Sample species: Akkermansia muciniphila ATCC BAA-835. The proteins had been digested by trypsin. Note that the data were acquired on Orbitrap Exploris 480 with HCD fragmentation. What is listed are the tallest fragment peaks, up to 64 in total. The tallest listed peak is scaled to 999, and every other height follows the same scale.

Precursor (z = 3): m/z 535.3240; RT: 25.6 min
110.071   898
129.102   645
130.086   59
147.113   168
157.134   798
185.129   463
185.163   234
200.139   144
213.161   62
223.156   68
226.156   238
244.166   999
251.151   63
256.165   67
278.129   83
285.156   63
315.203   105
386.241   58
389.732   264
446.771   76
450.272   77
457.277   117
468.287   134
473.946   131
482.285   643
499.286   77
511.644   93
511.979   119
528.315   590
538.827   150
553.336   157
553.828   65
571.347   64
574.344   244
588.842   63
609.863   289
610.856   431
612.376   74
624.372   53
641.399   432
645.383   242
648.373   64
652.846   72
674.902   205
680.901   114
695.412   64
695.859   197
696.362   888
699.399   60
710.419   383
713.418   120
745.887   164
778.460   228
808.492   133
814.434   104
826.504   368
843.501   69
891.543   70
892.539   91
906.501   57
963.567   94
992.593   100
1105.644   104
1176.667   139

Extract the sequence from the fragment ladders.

Neutral mass 1602.950 Da (precursor m/z 535.3240, 3+).

Reading from the C-terminal end, the y series starts at water plus a proton (19.018):
y1 147.113: +128.095 = K
y2 244.166: +97.053 = P
y3 315.203: +71.037 = A
y4 386.241: +71.038 = A
y5 457.277: +71.036 = A
y6 528.315: +71.038 = A
y7 641.399: +113.084 = L/I
y8 778.460: +137.061 = H
y9 891.543: +113.083 = L/I
y10 992.593: +101.050 = T
Mass difference, last y ion to MH+: 611.36 = an open gap

Take a proton (1.007) as the start and read the b series from the N-terminus:
b2 185.129: +184.122 = perhaps A + L/I (order unknown)
b3 256.165: +71.036 = A
b5 499.286: +243.121 = perhaps D + K, or R + S (order unknown)
b6 612.376: +113.090 = L/I
b7 713.418: +101.042 = T
b8 826.504: +113.086 = L/I
b9 963.567: +137.063 = H

What the steps support is (184.122 Da)A(243.121 Da)LTLHLAAAAPK; they leave the rest open. L = Leu or Ile.

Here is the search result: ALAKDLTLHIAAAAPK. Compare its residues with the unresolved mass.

184.122 Da is AL, whose residues add up to 184.121.
243.121 Da is KD, whose residues add up to 243.122.
Its calculated mass is 1602.946 Da, and the precursor gives 1602.950.

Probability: 99%
Explained peaks:
  110.071 imm. H
  129.102 y1-18
  130.086 y1-17
  147.113 y1
  157.134 a2
  185.129 b2
  200.139 int(AK)
  223.156 int(LH-28)
  226.156 y2-18
  244.166 y2
  251.151 int(LH)
  256.165 b3
  285.156 int(AAAA)
  315.203 y3
  386.241 y4
  389.732 y8^2+
  450.272 y13^3+
  457.277 y5
  473.946 y14^3+
  482.285 b9^2+
  499.286 b5
  511.644 y15^3+
  511.979 y15^3+ iso1
  528.315 y6
  538.827 b10^2+
  553.336 y11^2+
  574.344 b11^2+
  609.863 b12^2+
  610.856 y12^2+
  612.376 b6
  624.372 y7-17
  641.399 y7
  645.383 b13^2+
  674.902 y13^2+
  680.901 b14^2+
  695.412 b7-18
  710.419 y14^2+
  713.418 b7
  778.460 y8
  808.492 b8-18
  826.504 b8
  891.543 y9
  963.567 b9
  992.593 y10